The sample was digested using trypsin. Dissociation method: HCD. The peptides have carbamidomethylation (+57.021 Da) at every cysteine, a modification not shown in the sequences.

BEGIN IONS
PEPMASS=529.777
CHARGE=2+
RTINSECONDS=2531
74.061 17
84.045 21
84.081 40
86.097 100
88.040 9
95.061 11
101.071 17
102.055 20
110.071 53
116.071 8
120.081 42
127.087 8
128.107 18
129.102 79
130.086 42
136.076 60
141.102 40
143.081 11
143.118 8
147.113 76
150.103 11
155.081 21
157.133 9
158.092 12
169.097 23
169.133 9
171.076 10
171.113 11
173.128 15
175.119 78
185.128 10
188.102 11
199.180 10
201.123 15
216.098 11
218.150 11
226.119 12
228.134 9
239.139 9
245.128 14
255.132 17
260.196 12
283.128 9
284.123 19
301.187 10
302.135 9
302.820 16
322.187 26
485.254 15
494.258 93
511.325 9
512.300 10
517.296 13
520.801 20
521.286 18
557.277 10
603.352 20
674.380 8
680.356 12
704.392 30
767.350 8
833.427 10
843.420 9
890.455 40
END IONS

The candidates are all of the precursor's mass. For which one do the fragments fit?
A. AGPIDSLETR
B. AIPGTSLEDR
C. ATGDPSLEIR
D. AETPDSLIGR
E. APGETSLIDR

The answer is E, APGETSLIDR. Number of matched b and y ions: 4 for A, 3 for B, 2 for C, 3 for D and 7 for E.

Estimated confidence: 99%
Annotated peaks: 74.061 [Imm-T], 84.045 [Imm-E-H2O], 86.097 [Imm-L/I], 88.040 [Imm-D], 102.055 [Imm-E], 141.102 [a2], 158.092 [y1-NH3], 169.097 [b2], 175.119 [y1], 226.119 [b3], 284.123 [internal-PGE], 485.254 [y9-H2O++], 494.258 [y9++], 704.392 [y6], 833.427 [y7], 890.455 [y8]